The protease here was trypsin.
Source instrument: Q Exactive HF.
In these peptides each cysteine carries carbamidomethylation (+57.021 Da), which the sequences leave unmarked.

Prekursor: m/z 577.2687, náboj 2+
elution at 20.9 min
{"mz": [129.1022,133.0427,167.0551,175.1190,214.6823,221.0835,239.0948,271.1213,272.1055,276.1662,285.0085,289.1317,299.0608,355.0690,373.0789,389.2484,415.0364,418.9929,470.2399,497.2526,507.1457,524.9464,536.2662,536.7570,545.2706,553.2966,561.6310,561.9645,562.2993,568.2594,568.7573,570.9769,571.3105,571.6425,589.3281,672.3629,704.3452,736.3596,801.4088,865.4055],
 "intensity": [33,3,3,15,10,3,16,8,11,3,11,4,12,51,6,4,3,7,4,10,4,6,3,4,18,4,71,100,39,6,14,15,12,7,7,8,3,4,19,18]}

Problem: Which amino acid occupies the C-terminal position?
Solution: R, that is, arginine.

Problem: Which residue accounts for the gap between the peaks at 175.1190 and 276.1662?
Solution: It works out to 101.0472, which fits threonine (T) (residue mass 101.0477).

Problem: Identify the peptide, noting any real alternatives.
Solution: CKEM[+15.9949]AELTR (confident, 99%)

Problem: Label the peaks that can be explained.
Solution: 175.1190 [y1], 276.1662 [y2], 389.2484 [y3], 589.3281 [y5], 736.3596 [y6], 865.4055 [y7], 497.2526 [y8(2+)], 289.1317 [b2], 571.3105 [y5-18], 672.3629 [y6-64], 801.4088 [y7-64], 271.1213 [b2-18], 272.1055 [b2-17], 133.0427 [a1], 545.2706 [p-64(2+)], 568.2594 [p-18(2+)], 568.7573 [p-17(2+)]

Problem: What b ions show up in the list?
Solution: b2.

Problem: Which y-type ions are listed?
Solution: y1, y2, y3, y5, y6, y7 and y8.

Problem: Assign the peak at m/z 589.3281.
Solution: Peak at m/z 589.3281, assigned y5: the last 5 residues (AELTR), charge 1+.

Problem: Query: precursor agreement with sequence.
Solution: m/z calculated: 577.2706. Resulting error: -3.4 ppm.